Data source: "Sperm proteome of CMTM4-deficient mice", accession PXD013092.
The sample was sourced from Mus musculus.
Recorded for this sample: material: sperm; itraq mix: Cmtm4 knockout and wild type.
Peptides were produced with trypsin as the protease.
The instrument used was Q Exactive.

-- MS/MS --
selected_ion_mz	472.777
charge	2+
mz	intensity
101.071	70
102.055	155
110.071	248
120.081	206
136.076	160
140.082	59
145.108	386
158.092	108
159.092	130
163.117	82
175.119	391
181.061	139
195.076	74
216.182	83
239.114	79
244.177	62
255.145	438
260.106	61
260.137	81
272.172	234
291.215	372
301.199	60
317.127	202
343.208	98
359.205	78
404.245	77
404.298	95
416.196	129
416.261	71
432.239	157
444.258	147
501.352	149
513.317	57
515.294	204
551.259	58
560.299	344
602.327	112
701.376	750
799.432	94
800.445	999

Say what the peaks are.
ion	m/z
y1 +R	175.119
y2 +P	272.172
y4 +QI	513.317
y6 +GM	701.376
b1 +(itraq4)-V	244.177
b2 +G	301.199
b3 +M	432.239
b4 +Q	560.299
y1-NH3	158.092
y2-NH3	255.145
a1	216.182
a3	404.245
GMQ internal	317.127
imm. Q	101.071
intact tag	145.108

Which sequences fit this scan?
(itraq4)-VGMQIPR
Chance of being right: 99%

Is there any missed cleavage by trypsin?
Zero.

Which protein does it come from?
NADH-ubiquinone oxidoreductase 75 kDa subunit, mitochondrial (Ndufs1, Q91VD9), residues 56 to 62.

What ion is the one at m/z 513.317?
Identity of m/z 513.317: y4 - the last 4 residues (QIPR), charge 1+.

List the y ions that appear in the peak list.
y1, y2, y4 and y6.